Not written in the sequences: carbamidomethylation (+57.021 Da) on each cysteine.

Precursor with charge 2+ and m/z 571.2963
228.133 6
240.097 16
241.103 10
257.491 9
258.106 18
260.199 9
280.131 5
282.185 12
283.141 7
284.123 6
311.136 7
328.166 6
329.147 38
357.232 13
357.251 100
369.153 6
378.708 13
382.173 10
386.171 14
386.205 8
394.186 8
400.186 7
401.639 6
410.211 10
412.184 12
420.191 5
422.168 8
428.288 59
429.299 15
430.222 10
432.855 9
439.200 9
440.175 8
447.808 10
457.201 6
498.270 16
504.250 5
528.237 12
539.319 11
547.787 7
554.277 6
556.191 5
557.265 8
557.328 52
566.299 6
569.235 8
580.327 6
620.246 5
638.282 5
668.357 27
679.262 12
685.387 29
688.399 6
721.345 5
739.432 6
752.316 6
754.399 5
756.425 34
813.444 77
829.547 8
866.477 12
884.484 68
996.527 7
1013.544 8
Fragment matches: 260.199 -> y2, 357.251 -> y3, 428.288 -> y4, 557.328 -> y5, 685.387 -> y6, 756.425 -> y7, 813.444 -> y8, 884.484 -> y9, 258.106 -> b2, 329.147 -> b3, 386.171 -> b4, 457.201 -> b5, 539.319 -> y5-18, 668.357 -> y6-17, 866.477 -> y9-18, 498.270 -> y10-17(2+), 240.097 -> b2-18, 311.136 -> b3-18, 439.200 -> b5-18, 440.175 -> b5-17, 400.186 -> int AQEA
Peptide candidates:
1. [Acetyl]-SQAGAQEAPIK, secure, 99%
Mods: acetylation on the N-terminus
Formula: C48H80N14O18
Cleavages seen: 8 of 10
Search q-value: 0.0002
Source protein: Musculoskeletal, embryonic nuclear protein 1 (MUSTN1, A0AC11CIZ8)
Protein positions: 2-12
Organism: Ovis aries

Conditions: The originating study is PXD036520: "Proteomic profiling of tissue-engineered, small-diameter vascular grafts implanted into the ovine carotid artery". Organism: Ovis aries. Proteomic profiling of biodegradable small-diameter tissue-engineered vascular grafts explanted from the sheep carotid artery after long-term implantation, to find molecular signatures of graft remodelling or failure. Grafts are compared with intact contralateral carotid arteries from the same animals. Protease used: trypsin. Mass spectrometer used: timsTOF Pro.